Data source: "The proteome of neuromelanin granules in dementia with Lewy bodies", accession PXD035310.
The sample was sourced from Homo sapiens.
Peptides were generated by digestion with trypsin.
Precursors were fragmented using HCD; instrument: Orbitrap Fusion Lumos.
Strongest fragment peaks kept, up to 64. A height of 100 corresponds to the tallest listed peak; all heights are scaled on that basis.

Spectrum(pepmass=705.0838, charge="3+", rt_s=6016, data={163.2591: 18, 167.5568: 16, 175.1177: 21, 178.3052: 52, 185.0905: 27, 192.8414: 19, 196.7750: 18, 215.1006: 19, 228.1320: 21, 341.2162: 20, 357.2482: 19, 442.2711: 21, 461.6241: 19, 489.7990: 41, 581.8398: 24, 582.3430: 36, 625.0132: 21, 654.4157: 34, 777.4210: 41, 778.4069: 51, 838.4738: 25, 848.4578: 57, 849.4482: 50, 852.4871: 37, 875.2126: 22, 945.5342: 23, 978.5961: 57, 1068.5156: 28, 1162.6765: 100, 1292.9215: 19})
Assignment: AVGVGVGVGVGVPSPLNPISPLK
Assignment confidence: 90%
Theoretical neutral mass: 2112.2307 Da; Error: -0.5 ppm; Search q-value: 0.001; Neutral mass: 2112.230 Da; Residues the ladder does not order: A1-G3, V4-G11, P13-S14, P15-N17, P18-S20, P21-K23
What each peak is: 1162.68: y11+, 978.60: y9+, 489.80: y9++, 852.49: b11+, 654.42: y6+, 581.84: y11++, 228.13: b3+, 357.25: y3+